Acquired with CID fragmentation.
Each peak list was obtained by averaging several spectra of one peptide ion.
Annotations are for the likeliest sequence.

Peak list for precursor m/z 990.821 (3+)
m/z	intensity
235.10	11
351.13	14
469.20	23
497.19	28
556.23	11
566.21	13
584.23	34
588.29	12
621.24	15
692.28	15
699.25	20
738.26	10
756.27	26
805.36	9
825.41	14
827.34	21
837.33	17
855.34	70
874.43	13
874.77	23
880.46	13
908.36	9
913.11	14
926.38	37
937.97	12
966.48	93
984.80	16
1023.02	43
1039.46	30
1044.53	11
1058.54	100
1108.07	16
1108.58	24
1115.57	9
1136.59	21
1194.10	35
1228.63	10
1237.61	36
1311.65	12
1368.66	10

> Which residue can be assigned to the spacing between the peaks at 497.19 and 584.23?
The match is serine (S): gap 87.04, residue mass 87.03.

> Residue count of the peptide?
Peptide length = 29 residues.

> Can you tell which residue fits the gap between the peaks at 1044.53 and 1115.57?
The observed gap, 71.04, agrees with the residue mass of alanine (A), 71.04.

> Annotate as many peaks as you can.
  235.10 b2
  469.20 a4
  497.19 b4
  556.23 a5
  566.21 b5-H2O
  584.23 b5
  588.29 y6
  699.25 b6
  738.26 b7-H2O
  756.27 b7
  827.34 a8
  837.33 b8-H2O
  855.34 b8
  874.43 y26+++
  874.77 y26+++ 13C
  880.46 y17++
  908.36 b9-H2O
  926.38 b9
  937.97 y18++
  966.48 y19++
  984.80 precursor-H2O+++
  1023.02 y20++
  1039.46 b10
  1044.53 y10
  1058.54 y21++
  1108.07 y22++
  1108.58 y22++ 13C
  1115.57 y11
  1136.59 y23++
  1194.10 y24++
  1237.61 y25++
  1368.66 y27++

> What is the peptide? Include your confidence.
AYDFSN(deam)GVAIGDGFVEVLAATQRPGTEGK
Est. probability: 99%